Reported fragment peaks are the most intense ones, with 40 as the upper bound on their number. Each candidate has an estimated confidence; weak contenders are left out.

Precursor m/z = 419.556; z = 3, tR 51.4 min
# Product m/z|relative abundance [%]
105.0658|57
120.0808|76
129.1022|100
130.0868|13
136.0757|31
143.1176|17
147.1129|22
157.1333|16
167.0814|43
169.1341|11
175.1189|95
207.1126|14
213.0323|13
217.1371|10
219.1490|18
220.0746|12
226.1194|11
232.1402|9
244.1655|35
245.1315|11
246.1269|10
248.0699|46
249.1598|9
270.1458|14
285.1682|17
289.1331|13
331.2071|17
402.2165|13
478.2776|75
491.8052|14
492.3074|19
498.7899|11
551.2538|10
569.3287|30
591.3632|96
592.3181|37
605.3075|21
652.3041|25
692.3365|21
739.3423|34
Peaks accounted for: {"147.1129": "y1", "244.1655": "y2", "569.3287": "y5", "285.1682": "y5²⁺", "498.7899": "y9²⁺", "129.1022": "y1-H2O", "130.0868": "y1-NH3"}
Ranking:
1. EMADKLPEVPK (0.90)
Molecular formula: C55H93N13O18S
Monoisotopic mass: 1255.6482 Da
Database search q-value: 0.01
Observed mass: 1255.646 Da
Order not shown by the fragments: E1-M2, A3-L6, P7-V9

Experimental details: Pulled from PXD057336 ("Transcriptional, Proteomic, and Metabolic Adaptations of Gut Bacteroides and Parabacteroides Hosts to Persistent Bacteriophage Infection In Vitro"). Digestion of the proteins employed trypsin. Note that the data were acquired on Orbitrap Exploris 480 with HCD fragmentation.